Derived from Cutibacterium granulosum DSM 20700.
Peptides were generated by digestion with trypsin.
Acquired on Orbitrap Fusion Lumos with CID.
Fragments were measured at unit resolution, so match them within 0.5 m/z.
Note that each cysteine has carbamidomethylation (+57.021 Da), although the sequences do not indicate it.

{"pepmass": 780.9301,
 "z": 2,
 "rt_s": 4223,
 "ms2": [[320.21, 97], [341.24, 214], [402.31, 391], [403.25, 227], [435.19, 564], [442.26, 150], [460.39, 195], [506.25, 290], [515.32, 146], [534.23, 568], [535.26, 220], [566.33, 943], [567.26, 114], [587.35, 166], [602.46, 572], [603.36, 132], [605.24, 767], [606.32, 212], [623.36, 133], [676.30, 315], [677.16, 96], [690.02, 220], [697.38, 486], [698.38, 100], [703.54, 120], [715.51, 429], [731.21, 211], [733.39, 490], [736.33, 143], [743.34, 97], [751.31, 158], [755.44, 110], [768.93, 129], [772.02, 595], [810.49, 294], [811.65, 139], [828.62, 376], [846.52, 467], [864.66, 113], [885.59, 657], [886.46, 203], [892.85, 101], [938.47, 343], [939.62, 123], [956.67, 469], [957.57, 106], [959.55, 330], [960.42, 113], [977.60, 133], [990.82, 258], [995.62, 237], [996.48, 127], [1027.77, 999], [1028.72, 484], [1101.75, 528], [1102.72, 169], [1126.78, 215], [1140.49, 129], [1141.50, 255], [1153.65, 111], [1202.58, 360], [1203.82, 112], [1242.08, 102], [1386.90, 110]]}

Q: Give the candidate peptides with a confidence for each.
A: (-17.03)-QAHDVAAGLLSLGLGR - 0.99

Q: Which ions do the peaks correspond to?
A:
320.21  b(3)+
402.31  y(4)+
435.19  b(4)+
506.25  a(5)+
515.32  y(5)+
534.23  b(5)+
535.26  b(5)+ M+1
587.35  b(6)-H2O+
602.46  y(6)+
603.36  y(6)+ M+1
605.24  b(6)+
606.32  b(6)+ M+1
676.30  b(7)+
677.16  b(7)+ M+1
690.02  y(14)++
715.51  y(7)+
733.39  b(8)+
772.02  prec-H2O++
828.62  y(8)+
846.52  b(9)+
885.59  y(9)+
886.46  y(9)+ M+1
956.67  y(10)+
957.57  y(10)+ M+1
959.55  b(10)+
960.42  b(10)+ M+1
1027.77  y(11)+
1028.72  y(11)+ M+1
1126.78  y(12)+
1386.90  b(15)+